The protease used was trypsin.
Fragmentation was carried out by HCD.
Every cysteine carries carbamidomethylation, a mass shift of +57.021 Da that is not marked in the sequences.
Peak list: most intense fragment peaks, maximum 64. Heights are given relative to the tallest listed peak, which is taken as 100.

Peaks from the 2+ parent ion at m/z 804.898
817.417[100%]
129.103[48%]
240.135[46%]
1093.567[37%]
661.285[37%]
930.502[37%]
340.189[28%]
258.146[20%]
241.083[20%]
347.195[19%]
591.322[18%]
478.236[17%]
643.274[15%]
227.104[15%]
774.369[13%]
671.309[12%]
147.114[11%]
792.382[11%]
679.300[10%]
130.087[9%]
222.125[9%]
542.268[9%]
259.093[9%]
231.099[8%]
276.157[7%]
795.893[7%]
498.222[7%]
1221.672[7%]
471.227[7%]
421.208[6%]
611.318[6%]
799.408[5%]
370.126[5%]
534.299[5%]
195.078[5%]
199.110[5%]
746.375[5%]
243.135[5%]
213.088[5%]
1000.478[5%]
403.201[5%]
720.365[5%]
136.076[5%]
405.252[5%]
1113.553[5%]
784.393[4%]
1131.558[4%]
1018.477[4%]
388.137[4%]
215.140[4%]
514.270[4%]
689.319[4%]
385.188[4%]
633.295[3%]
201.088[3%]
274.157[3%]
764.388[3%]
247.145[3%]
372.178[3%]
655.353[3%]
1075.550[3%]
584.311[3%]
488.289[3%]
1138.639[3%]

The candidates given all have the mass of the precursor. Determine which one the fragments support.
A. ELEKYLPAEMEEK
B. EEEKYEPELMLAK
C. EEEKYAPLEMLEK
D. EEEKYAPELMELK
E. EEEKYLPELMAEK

EEEKYLPELMAEK, candidate E. Matches among the b and y ions: 4 for A, 7 for B, 8 for C, 7 for D and 16 for E.

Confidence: 0.99
Assigned peaks:
mz,ion
147.114,y1 +K
276.157,y2 +E
347.195,y3 +A
478.236,y4 +M
591.322,y5 +L
720.365,y6 +E
817.417,y7 +P
930.502,y8 +L
1093.567,y9 +Y
1221.672,y10 +K
259.093,b2 +EE
388.137,b3 +E
679.300,b5 +KY
792.382,b6 +L
1018.477,b8 +PE
1131.558,b9 +L
129.103,y1-H2O
130.087,y1-NH3
258.146,y2-H2O
799.408,y7-H2O
1075.550,y9-H2O
241.083,b2-H2O
370.126,b3-H2O
498.222,b4-H2O
661.285,b5-H2O
774.369,b6-H2O
1113.553,b9-H2O
231.099,a2
764.388,a6
795.893,parent-H2O++
199.110,internal PE-CO
201.088,internal AE
215.140,internal EL-CO
227.104,internal PE
243.135,internal EL
340.189,internal LPE
403.201,internal EKY-H2O
405.252,internal KYL
421.208,internal EKY
471.227,internal PELM
534.299,internal EKYL
542.268,internal PELMA
671.309,internal PELMAE
136.076,imm Y